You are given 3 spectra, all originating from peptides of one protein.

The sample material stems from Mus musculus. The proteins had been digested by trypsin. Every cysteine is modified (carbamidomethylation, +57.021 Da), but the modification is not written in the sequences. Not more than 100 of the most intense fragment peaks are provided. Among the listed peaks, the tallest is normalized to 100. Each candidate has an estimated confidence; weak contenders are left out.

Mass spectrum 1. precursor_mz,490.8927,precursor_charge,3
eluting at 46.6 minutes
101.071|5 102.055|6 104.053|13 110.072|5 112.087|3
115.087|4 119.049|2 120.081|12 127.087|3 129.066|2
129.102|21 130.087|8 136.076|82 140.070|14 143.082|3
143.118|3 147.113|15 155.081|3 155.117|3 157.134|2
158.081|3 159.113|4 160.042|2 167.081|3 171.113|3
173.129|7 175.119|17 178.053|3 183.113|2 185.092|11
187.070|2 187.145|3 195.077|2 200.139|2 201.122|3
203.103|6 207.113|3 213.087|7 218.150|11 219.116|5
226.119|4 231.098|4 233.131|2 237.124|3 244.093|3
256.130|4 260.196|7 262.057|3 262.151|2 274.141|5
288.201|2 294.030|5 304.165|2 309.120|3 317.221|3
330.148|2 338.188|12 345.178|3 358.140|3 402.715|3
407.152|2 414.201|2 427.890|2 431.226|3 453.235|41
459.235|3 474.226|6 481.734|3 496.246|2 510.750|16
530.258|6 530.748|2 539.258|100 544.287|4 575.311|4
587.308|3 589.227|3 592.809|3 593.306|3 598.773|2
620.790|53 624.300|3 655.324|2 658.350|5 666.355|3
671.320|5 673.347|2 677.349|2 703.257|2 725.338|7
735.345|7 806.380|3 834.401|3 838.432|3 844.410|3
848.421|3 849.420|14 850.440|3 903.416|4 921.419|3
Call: ETYGDTEAICRR - 0.99
Fragment annotation: 539.258: y9++; 136.076: imm. Y; 620.790: y10++; 453.235: y7++; 175.119: y1; 510.750: y8++; 338.188: y5++; 213.087: b2-H2O; 474.226: y3-NH3; 530.258: y9-H2O++; 203.103: a2; 102.055: a1; 658.350: y5-NH3; 671.320: y11++; 231.098: b2; 587.308: y4-NH3; 112.087: imm. R-NH3; 402.715: y6++; 530.748: y9-NH3++

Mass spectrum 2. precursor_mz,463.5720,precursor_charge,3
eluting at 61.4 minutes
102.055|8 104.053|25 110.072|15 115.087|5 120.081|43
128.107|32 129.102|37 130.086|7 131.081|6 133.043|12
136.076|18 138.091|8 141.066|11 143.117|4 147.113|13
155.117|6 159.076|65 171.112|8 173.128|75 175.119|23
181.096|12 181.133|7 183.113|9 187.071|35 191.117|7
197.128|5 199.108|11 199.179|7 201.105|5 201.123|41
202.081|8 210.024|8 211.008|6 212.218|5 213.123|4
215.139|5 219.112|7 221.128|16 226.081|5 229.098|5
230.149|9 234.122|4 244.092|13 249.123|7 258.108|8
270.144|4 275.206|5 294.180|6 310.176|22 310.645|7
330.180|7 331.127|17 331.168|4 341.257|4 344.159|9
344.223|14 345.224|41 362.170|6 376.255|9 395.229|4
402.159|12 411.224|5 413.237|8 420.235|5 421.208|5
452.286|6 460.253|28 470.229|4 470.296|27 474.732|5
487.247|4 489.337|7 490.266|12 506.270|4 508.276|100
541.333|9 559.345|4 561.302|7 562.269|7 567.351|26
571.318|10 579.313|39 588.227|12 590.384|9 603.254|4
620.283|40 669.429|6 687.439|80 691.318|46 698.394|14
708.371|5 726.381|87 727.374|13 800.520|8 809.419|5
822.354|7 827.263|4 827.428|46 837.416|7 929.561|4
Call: KVIEPMACDGLR - 0.99
Fragment annotation: 691.318: y6; 345.224: y3; 620.283: y5; 460.253: y4; 470.296: b4; 567.351: b5; 104.053: imm. M; 175.119: y1; 698.394: b6; 133.043: imm. C(cam); 102.055: imm. E; 310.645: y5++; 822.354: y7; 452.286: b4-H2O; 341.257: b3; 603.254: y5-NH3
Another precursor seems to contribute: DAASNEIPTLTKK (3+, m/z 463.25): 147.113: y1; 187.071: b2; 258.108: b3; 275.206: y2; 376.255: y3; 489.337: y4; 588.227: b6; 590.384: y5; 687.439: y6; 800.520: y7; 929.561: y8

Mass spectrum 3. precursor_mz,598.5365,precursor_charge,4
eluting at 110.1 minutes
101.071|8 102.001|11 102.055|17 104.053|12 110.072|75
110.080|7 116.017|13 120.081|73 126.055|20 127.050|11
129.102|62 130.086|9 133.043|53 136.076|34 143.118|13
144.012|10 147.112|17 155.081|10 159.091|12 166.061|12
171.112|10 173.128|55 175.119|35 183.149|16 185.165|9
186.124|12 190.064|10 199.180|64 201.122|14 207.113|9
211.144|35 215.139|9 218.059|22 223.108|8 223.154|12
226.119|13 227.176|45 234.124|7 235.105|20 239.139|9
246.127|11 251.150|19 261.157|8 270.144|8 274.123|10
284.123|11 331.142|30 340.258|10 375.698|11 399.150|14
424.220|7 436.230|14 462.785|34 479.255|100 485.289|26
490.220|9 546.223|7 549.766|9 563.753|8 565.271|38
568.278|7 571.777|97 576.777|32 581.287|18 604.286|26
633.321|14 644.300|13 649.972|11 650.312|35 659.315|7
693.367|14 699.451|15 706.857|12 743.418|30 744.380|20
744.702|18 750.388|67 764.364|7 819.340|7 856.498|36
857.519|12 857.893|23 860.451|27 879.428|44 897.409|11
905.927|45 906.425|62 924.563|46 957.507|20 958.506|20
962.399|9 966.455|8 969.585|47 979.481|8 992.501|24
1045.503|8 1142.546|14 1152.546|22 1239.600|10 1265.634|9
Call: CGIIHPGEDFLCLEGKEFNR - 0.99
Fragment annotation: 110.072: imm. H; 120.081: imm. F; 750.388: y6; 906.425: y15++ isotope; 133.043: a1; 905.927: y15++; 879.428: y7; 565.271: y4; 175.119: y1; 576.777: y9++; 331.142: b3; 604.286: y15+++; 218.059: b2; 1152.546: y9; 581.287: b5; 102.055: imm. E; 436.230: y3; 399.150: PGED internal; 693.367: y5; 633.321: y10++; 706.857: y11++; 897.409: y15-NH3++; 649.972: y16+++; 375.698: y6++; 284.123: PGE internal; 190.064: a2; 1265.634: y10; 490.220: b9++; 563.753: b10++; 764.364: y12++; 546.223: PGEDF internal

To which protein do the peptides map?
Plasma membrane calcium-transporting ATPase 2 (Atp2b2, Q9R0K7).

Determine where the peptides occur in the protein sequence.
ETYGDTEAICRR (48-59), KVIEPMACDGLR (614-625), CGIIHPGEDFLCLEGKEFNR (700-719).

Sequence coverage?
44 out of 1198 residues (4%).